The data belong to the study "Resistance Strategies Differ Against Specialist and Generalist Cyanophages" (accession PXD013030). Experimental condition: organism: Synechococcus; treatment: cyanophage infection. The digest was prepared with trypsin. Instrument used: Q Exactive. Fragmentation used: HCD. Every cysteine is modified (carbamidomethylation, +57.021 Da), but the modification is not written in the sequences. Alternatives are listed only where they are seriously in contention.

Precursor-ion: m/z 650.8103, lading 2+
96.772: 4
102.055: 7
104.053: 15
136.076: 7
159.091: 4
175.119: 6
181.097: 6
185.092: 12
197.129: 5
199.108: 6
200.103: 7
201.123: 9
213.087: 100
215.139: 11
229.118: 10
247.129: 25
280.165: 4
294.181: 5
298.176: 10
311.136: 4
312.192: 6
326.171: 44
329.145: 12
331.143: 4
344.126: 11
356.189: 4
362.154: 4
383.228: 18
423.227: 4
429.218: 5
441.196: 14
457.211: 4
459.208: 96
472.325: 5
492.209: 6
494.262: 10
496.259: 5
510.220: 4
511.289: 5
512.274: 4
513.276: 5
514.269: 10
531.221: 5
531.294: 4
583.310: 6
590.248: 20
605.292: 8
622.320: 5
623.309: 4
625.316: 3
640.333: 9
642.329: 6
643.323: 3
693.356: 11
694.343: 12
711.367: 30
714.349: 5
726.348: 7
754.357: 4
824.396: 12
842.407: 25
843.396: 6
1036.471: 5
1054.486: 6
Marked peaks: E immonium (102.055), M immonium (104.053), PT-H2O internal (181.097), PD-CO internal (185.092), TL-H2O internal (197.129), PT internal (199.108), b_2 (200.103), PD internal (213.087), TL internal (215.139), y_2-H2O (229.118), y_2 (247.129), PTL-H2O internal (294.181), b_3-H2O (311.136), PTL internal (312.192), PDL internal (326.171), b_3 (329.145), MPD internal (344.126), y_3 (362.154), PTLA internal (383.228), y_4-H2O (441.196), MPDL internal (457.211), y_4 (459.208), b_5-NH3 (510.220), PTLAM internal (514.269), y_5 (590.248), b_6-H2O (622.320), b_6-NH3 (623.309), b_6 (640.333), b_7-H2O (693.356), b_7-NH3 (694.343), b_7 (711.367), b_8-H2O (824.396), b_8 (842.407), b_10-H2O (1036.471), b_10 (1054.486)
Top hit: QAEPTLAMPDLD, 0.99
Modified residues: none
Formula: C55H89N13O21S
Calculated monoisotopic mass: 1299.6017 Da
Error: +3.4 ppm
Intensity explained: 79%
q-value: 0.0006
Measured neutral mass: 1299.606 Da